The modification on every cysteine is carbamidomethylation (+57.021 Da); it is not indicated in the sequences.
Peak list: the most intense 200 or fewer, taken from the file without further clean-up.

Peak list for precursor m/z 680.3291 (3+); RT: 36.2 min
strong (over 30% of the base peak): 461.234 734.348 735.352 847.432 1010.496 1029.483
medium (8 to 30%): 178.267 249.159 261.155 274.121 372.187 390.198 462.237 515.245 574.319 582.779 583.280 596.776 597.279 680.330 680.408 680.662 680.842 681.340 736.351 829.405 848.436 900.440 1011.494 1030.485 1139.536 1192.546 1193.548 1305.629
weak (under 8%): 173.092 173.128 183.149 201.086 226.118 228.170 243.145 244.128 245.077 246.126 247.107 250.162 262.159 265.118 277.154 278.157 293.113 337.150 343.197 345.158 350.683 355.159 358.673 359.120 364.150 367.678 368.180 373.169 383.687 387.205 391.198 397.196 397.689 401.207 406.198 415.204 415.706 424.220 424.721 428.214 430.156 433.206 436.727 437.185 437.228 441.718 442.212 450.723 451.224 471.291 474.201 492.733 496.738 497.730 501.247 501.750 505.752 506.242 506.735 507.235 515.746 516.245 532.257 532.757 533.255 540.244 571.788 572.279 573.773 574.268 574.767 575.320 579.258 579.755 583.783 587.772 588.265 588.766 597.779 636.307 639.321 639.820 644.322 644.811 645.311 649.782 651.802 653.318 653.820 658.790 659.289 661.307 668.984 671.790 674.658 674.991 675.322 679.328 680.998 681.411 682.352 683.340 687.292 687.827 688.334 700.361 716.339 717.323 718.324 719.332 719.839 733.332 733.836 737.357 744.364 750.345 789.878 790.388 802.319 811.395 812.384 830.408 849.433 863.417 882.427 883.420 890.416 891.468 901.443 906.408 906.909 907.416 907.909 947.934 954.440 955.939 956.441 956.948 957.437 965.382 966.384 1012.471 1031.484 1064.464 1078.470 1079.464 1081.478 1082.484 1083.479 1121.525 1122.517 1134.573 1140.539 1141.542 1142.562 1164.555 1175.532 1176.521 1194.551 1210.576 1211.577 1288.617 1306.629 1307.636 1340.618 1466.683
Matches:
1) KVDKNDEAEYICIAENK - 99%
Modifications: only the fixed ones
Formula: C86H139N23O32S
Calculated mass: 2037.9677 Da
Intensity explained: 79%
Cleavages seen: 14 of 16
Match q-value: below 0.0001
Source protein: Neural cell adhesion molecule 1 (NCAM1, A0A2I3NI70)
Protein positions: 329-345
Measured neutral mass: 2037.965 Da
Peak labels: internal-EA-CO = 173.092 | internal-EA = 201.086 | b2 = 228.170 | y2-H2O = 243.145 | y2-NH3 = 244.128 | internal-DE = 245.077 | internal-IC-CO = 246.126 | internal-YI-CO = 249.159 | internal-YI-CO isotope = 250.162 | y2 = 261.155 | y2 isotope = 262.159 | internal-EY-CO = 265.118 | internal-IC = 274.121 | internal-YI = 277.154 | internal-YI isotope = 278.157 | internal-EY = 293.113 | b3 = 343.197 | internal-CIA = 345.158 | b6^2 = 350.683 | y6-H2O^2 = 358.673 | internal-NDE = 359.120 | internal-AEY = 364.150 | y6^2 = 367.678 | y6^2 isotope = 368.180 | y3-H2O = 372.187 | y3-NH3 = 373.169 | internal-ICI = 387.205 | y3 = 390.198 | y3 isotope = 391.198 | b7-H2O^2 = 406.198 | b7^2 = 415.204 | b7^2 isotope = 415.706 | y7^2 = 424.220 | y7^2 isotope = 424.721 | internal-IAEN = 428.214 | internal-NDEA = 430.156 | internal-YIC = 437.185 | b8-H2O^2 = 441.718 | b8-NH3^2 = 442.212 | b8^2 = 450.723 | b8^2 isotope = 451.224 | y4 = 461.234 | y4 isotope = 462.237 | b4 = 471.291 | internal-CIAE = 474.201 | y8^2 = 505.752 | b9-H2O^2 = 506.242 | b9-NH3^2 = 506.735 | b9-NH3^2 isotope = 507.235 | b9^2 = 515.245 | b9^2 isotope = 515.746 | b9^2 2nd isotope = 516.245 | y5 = 574.319 | y5 isotope = 575.320 | b10-H2O^2 = 587.772 | b10-NH3^2 = 588.265 | b10-NH3^2 isotope = 588.766 | b10^2 = 596.776 | b10^2 isotope = 597.279 | b10^2 2nd isotope = 597.779 | b11-NH3^2 = 644.811 | b11-NH3^2 isotope = 645.311 | b11^2 = 653.318 | b11^2 isotope = 653.820 | y11-H2O^2 = 661.307 | p-NH3^3 = 674.658 | p-NH3^3 isotope = 674.991 | p-NH3^3 2nd isotope = 675.322 | p^3 = 680.330 | p^3 isotope = 680.662 | p^3 2nd isotope = 680.998 | b6-NH3 = 683.340 | b6 = 700.361 | y6-H2O = 716.339 | y6-NH3 = 717.323 | y6-NH3 isotope = 718.324 | y6-NH3 2nd isotope = 719.332 | b12^2 = 733.332 | b12^2 isotope = 733.836 | y6 = 734.348 | y6 isotope = 735.352 | y6 2nd isotope = 736.351 | y6 3rd isotope = 737.357 | b13^2 = 789.878 | b7-H2O = 811.395 | b7-NH3 = 812.384 | b7 = 829.405 | b7 isotope = 830.408 | y7 = 847.432 | y7 isotope = 848.436 | y7 2nd isotope = 849.433 | b8-H2O = 882.427 | b8 = 900.440 | b8 isotope = 901.443 | y15^2 = 906.408 | y15^2 isotope = 906.909 | y15^2 2nd isotope = 907.416 | y16^2 = 955.939 | y16^2 isotope = 956.441 | y16^2 2nd isotope = 956.948 | y8 = 1010.496 | y8 isotope = 1011.494 | b9 = 1029.483 | b9 isotope = 1030.485 | b9 2nd isotope = 1031.484 | y9-H2O = 1121.525 | y9 = 1139.536 | y9 isotope = 1140.539 | y9 2nd isotope = 1141.542 | a10 = 1164.555 | b10 = 1192.546 | b10 isotope = 1193.548 | b10 2nd isotope = 1194.551 | y10 = 1210.576 | y10 isotope = 1211.577 | b11 = 1305.629 | b11 isotope = 1306.629 | b11 2nd isotope = 1307.636

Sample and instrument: Recorded for this sample: organism: Papio (baboon). Digestion of the proteins employed trypsin. Mass spectrometer Orbitrap Fusion Lumos, fragmentation HCD.